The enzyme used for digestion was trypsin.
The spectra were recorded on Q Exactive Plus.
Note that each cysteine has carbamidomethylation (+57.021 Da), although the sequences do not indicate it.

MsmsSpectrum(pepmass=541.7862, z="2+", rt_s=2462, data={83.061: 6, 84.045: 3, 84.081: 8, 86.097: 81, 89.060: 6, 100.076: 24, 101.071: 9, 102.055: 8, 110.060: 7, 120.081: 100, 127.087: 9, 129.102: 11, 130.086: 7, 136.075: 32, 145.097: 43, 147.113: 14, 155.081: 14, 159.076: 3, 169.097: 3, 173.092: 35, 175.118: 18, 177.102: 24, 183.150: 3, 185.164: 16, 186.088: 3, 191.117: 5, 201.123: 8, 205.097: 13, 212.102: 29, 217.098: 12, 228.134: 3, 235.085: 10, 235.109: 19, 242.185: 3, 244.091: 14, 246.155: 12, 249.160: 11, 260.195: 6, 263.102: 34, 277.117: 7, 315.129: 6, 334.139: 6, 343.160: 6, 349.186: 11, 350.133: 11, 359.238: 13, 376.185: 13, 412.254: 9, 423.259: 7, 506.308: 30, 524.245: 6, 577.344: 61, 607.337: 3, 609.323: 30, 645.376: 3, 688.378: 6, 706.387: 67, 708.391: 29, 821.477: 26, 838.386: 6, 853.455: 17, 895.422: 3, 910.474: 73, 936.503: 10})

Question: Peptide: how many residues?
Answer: 10 residues.

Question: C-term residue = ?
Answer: That is arginine (R).

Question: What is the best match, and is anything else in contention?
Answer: ATGFEAFLAR - 99%

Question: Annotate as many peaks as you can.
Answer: 175.118 (y1), 246.155 (y2), 359.238 (y3), 506.308 (y4), 577.344 (y5), 706.387 (y6), 853.455 (y7), 910.474 (y8), 173.092 (b2), 688.378 (y6-H2O), 155.081 (b2-H2O), 212.102 (b3-H2O), 145.097 (a2), 159.076 (internal-TG), 177.102 (internal-GF-CO), 205.097 (internal-GF), 277.117 (internal-FE), 334.139 (internal-GFE), 84.045 (Imm-E-H2O), 86.097 (Imm-L/I), 102.055 (Imm-E), 120.081 (Imm-F)

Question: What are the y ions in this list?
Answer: y1, y2, y3, y4, y5, y6, y7 and y8.

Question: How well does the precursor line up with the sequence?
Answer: The calculated m/z is 541.7851, so the error is +2.0 ppm.

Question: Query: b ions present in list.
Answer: b2.

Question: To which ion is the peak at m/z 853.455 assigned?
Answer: The ion observed at m/z 853.455 is y7. It represents the last 7 residues (FEAFLAR), charge 1+.